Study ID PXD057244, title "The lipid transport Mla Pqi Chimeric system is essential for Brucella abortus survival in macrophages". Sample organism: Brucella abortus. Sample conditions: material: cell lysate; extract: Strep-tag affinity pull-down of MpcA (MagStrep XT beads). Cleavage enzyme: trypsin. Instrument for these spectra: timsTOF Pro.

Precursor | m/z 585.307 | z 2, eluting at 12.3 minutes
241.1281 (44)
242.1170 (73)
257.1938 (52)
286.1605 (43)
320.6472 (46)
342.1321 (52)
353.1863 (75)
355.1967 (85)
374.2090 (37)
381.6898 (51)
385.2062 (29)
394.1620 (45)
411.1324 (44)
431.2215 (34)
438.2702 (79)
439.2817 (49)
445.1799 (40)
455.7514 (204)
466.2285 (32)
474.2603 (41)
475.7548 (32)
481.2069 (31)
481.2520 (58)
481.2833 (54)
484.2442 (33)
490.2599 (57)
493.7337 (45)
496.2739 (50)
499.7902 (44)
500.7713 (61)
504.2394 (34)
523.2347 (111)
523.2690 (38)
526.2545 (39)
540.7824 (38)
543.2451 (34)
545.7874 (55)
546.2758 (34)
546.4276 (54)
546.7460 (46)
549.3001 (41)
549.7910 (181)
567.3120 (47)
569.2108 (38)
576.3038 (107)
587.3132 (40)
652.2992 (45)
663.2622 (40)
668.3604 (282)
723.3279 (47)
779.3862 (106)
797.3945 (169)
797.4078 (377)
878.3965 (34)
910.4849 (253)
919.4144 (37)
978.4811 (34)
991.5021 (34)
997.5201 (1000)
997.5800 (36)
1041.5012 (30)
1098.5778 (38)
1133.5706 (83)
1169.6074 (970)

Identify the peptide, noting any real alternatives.
ATSLETEYKK (99%)

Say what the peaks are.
{"242.1170": "b3-H2O", "355.1967": "b4-H2O", "394.1620": "int(TEY)", "438.2702": "y3", "455.7514": "y7++", "484.2442": "b5-H2O", "490.2599": "y8-H2O++", "540.7824": "y9-H2O++", "549.3001": "y4-H2O", "549.7910": "y9++", "567.3120": "y4", "576.3038": "prec-H2O++", "668.3604": "y5", "779.3862": "y6-H2O", "797.4078": "y6", "910.4849": "y7", "997.5201": "y8", "1098.5778": "y9", "1169.6074": "prec"}

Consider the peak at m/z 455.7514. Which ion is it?
Peak m/z 455.7514 -> y7++: the last 7 residues (LETEYKK), charge 2+.

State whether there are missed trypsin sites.
The enzyme failed to cut after K9, giving a count of 1.

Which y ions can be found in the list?
y3, y4, y5, y6, y7, y8 and y9.

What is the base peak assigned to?
What appears at m/z 997.5201 is y8, namely the last 8 residues (SLETEYKK), charge 1+.